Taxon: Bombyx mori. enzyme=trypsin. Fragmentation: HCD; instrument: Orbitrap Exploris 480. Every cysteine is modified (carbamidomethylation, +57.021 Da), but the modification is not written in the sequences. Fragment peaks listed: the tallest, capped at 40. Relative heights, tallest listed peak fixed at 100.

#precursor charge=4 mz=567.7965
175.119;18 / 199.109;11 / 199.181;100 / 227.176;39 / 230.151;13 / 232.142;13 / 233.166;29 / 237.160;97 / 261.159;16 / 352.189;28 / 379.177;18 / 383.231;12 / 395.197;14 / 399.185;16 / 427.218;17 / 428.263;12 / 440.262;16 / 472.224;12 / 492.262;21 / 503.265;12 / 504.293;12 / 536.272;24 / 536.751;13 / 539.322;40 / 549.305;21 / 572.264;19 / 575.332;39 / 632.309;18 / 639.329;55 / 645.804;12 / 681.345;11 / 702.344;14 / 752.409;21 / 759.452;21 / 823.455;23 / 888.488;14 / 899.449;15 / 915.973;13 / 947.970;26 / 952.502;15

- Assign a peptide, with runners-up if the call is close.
  IIFPTEKDEDKEAIFIM[Oxidation]GR
Probability correct: 99%

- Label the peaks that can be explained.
  y1 (175.119), y2 (232.142), y3 (379.177), y4 (492.262), y5 (639.329), y6 (752.409), y7 (823.455), y8 (952.502), y15^2 (899.449), y16^2 (947.970), y16^3 (632.309), y17^3 (681.345), b2 (227.176), y4-CH4SO (428.263), y5-CH4SO (575.332), y7-CH4SO (759.452), y16-CH4SO^2 (915.973), a2 (199.181), internal PT (199.109), internal IF-CO (233.166), internal IF (261.159)

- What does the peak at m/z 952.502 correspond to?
  m/z 952.502, ion y8, the last 8 residues (EAIFIMGR), charge 1+.

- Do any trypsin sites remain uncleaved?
  The count is 2, after K7 and K11.

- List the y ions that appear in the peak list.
  y1, y2, y3, y4, y5, y6, y7, y8, y15, y16 and y17.